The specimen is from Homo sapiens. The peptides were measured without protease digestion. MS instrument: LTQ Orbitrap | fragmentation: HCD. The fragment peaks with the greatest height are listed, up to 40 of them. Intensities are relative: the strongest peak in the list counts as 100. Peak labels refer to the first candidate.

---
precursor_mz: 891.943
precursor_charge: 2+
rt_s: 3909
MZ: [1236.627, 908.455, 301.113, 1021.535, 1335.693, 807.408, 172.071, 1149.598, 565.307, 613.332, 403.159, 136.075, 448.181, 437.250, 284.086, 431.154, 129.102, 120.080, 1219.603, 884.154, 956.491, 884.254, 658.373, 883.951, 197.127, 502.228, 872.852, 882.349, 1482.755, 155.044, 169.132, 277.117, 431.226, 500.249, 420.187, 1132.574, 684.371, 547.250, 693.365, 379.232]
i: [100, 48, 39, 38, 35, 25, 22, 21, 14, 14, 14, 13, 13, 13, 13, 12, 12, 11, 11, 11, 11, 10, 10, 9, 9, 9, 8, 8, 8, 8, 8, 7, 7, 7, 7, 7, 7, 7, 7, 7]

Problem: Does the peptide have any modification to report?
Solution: No reportable modification.

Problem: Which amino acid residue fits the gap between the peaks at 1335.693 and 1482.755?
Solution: Delta = 147.062; match: phenylalanine (F) (residue mass 147.068).

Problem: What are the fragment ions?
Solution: imm F at 120.080; imm Y at 136.075; b2-17 at 155.044; b2 at 172.071; internal EF at 277.117; b3-17 at 284.086; b3 at 301.113; a4 at 420.187; b4-17 at 431.154; y3 at 437.250; b4 at 448.181; b5 at 547.250; y4 at 565.307; y5 at 693.365; y6 at 807.408; y7 at 908.455; y8 at 1021.535; y9-17 at 1132.574; y9 at 1149.598; y10-17 at 1219.603; y10 at 1236.627; y11 at 1335.693; y12 at 1482.755

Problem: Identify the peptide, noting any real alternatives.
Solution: GNEFVSQLTNQQRYV
Confidence: 99%

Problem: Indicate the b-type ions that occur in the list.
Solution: b2, b3, b4 and b5.

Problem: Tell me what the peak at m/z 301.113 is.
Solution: m/z: 301.113 | Ion: b3 | Description: the first 3 residues (GNE), charge 1+

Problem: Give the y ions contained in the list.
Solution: y3, y4, y5, y6, y7, y8, y9, y10, y11 and y12.

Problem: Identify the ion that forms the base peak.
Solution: That's y10 at m/z 1236.627, in other words the last 10 residues (SQLTNQQRYV), charge 1+.